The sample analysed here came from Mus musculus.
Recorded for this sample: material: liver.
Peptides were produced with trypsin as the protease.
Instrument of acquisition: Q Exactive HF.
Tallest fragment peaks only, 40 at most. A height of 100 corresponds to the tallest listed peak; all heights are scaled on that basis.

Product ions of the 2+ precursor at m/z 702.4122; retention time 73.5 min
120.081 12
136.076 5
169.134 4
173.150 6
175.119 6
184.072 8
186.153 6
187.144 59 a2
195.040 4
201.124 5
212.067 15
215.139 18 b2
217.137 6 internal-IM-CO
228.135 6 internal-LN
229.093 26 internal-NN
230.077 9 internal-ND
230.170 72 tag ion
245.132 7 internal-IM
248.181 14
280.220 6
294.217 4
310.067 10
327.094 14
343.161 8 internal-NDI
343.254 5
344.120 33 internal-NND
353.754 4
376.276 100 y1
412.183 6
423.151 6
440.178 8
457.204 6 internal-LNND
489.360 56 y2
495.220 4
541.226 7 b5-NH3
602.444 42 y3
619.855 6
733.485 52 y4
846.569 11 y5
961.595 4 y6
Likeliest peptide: TLNNDIMLIK[TMT6plex] (99%)
Elemental formula: C59[13C]4H111N14[15N]O18S
Theoretical neutral mass: 1402.8057 Da
Precursor mass error: +3.0 ppm
Matched intensity: 77%
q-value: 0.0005
Residues whose order the peaks leave open: T1-L2